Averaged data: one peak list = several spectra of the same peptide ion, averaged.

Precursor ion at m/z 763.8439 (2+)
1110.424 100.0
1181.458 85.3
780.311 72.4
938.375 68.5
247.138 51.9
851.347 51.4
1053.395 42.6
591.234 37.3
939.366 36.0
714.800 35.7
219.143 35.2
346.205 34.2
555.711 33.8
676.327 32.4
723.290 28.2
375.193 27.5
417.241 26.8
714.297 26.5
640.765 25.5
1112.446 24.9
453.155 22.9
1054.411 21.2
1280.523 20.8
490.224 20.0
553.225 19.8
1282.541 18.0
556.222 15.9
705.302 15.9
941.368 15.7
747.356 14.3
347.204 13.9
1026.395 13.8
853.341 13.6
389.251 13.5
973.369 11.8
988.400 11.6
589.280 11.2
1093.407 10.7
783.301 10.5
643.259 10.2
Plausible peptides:
* VFVAGDSAGGNVC[+57.0215]HH [0.99]
Modifications: carbamidomethylation on C13
Chemical formula: C64H95N21O21S
Bonds covered: 10 of 14
Residues the ladder does not order: G10-V12, C13-H15
Fragment matches: 219.143 -> a2, 247.138 -> b2, 346.205 -> b3, 347.204 -> b3 M+1, 375.193 -> int(FVAG), 389.251 -> a4, 417.241 -> b4, 453.155 -> y3, 555.711 -> y11++, 556.222 -> y11++ M+1, 589.280 -> b6, 591.234 -> y12++, 640.765 -> y13++, 676.327 -> b7, 705.302 -> y14-H2O++, 714.297 -> y14++, 714.800 -> y14++ M+1, 723.290 -> y6, 747.356 -> b8, 780.311 -> y7, 851.347 -> y8, 938.375 -> y9, 939.366 -> y9 M+1, 1053.395 -> y10, 1054.411 -> y10 M+1, 1093.407 -> y11-NH3, 1110.424 -> y11, 1181.458 -> y12, 1280.523 -> y13

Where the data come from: The origin of the sample is Zea mays. The data were collected using CID fragmentation.